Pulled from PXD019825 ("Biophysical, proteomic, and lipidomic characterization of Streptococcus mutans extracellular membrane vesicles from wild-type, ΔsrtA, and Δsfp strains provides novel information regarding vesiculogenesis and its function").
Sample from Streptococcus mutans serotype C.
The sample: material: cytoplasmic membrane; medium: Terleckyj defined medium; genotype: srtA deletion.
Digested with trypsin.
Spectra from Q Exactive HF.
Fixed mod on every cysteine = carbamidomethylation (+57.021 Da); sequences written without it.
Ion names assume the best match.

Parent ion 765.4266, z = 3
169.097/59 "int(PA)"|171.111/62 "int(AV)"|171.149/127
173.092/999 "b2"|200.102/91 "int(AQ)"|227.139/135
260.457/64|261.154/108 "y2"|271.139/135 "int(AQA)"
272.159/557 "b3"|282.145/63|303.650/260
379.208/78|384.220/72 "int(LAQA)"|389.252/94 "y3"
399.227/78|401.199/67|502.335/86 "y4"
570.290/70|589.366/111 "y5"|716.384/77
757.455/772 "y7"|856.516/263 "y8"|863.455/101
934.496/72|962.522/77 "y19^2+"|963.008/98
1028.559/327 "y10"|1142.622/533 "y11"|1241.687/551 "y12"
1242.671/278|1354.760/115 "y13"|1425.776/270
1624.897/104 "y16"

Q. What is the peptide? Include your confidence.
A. TAVVEGLAQAIVNGDVPASIKNK (99%)

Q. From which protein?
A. ATP-dependent Clp protease ATP-binding subunit (IGS65_003420, A0AAX1K4C1), residues 129 to 151.

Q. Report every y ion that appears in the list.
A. y2, y3, y4, y5, y7, y8, y10, y11, y12, y13, y16 and y19.